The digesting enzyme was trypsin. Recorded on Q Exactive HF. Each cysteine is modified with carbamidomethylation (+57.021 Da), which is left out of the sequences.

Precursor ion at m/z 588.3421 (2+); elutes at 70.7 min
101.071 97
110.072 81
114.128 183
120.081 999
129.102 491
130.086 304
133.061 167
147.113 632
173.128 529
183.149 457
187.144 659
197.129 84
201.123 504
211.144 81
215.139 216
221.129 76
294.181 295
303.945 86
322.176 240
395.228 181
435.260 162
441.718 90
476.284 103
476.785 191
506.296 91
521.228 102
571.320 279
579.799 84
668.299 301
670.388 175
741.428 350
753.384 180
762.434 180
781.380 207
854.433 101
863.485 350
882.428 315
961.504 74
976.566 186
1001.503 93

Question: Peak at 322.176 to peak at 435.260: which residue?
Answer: For a gap of 113.084, the match is leucine or isoleucine (L/I), with residue mass 113.084.

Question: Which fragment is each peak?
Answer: 147.11 y1+; 571.32 y5+; 670.39 y6+; 741.43 y7+; 476.28 y9++; 322.18 b3+; 435.26 b4+; 506.30 b5+; 129.10 y1-H2O+; 130.09 y1-NH3+; 197.13 a2+; 294.18 a3+; 101.07 immonium Q; 110.07 immonium H

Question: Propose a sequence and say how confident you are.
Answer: (pyro)-QLPIAVSSLHK (almost certain, 99%)
Apparently also in the isolation window: RGFCFITFK (2+, m/z 588.31): 395.23 y3+; 521.23 b4+; 668.30 b5+; 781.38 b6+; 882.43 b7+